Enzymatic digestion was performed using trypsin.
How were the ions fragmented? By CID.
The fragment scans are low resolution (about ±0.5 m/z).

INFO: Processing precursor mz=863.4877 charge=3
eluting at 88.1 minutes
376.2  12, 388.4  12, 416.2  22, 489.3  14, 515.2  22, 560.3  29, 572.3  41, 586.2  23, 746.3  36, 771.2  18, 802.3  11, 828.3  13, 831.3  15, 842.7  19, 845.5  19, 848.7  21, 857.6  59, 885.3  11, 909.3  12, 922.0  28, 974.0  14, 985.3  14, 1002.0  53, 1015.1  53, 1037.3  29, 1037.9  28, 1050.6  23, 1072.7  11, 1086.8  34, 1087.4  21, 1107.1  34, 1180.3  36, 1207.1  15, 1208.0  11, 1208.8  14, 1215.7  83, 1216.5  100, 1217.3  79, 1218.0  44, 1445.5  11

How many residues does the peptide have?
It contains 20 residues.

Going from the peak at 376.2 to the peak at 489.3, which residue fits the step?
A gap of 113.1 fits leucine or isoleucine (L/I), residue mass 113.1.

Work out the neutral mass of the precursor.
Computed: 2587.441 Da. Method: (m/z − 1.00728) × 3.

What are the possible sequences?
{"(tmt)-GEVAGQTLSLMEQLRGEALK(tmt)": "99%"}

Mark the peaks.
y1 +K(tmt) = 376.2, y2 +L = 489.3, y3 +A = 560.3, y5 +GE = 746.3, y8++ +QLR = 572.3, y12++ = 802.3, y14++ +TL = 909.3, y15++ +Q = 974.0, y16++ +G = 1002.0, y17++ +A = 1037.9, y18++ +V = 1086.8, b2 +(tmt)-GE = 416.2, b3 +V = 515.2, b4 +A = 586.2, b6 +GQ = 771.2, b8 +TL = 985.3, b15++ = 922.0, b17++ +GE = 1015.1, b18++ +A = 1050.6, b19++ +L = 1107.1, y6-NH3 = 885.3, prec-H2O+++ = 857.6

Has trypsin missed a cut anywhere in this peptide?
1 left uncut: after R15.

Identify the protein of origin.
Glutamine--tRNA ligase (Qars1, Q8BML9), residues 211 to 230.

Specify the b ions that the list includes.
b2, b3, b4, b6, b8, b15, b17, b18 and b19.